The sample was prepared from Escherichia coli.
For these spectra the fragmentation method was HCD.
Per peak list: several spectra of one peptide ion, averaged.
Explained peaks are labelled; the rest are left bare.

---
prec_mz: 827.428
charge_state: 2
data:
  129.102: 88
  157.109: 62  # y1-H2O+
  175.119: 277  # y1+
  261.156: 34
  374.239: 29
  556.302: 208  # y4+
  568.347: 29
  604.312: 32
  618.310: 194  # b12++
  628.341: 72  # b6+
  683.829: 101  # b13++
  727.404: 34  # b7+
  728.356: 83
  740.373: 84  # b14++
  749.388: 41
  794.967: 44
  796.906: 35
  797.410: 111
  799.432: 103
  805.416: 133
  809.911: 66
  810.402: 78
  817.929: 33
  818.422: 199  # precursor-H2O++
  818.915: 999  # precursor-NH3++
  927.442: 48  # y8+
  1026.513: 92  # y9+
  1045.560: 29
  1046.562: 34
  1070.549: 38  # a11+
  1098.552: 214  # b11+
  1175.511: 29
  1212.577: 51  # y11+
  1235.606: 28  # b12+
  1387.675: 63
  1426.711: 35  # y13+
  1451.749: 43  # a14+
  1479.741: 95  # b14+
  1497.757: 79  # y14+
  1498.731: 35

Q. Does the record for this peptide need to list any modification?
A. No, there is none to report.

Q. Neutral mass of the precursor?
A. The value is 1652.841 Da, the product of (m/z − 1.00728) and 2.

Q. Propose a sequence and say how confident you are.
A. RATLGEVGNAEHMLR
Certainty: almost certain
Other contenders: none in contention

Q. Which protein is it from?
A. Large ribosomal subunit protein uL2 (rplB, P60422), residues 189 to 203.

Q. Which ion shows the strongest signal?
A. Ion precursor-NH3++ is the peak at m/z 818.915: the whole peptide after loss of ammonia.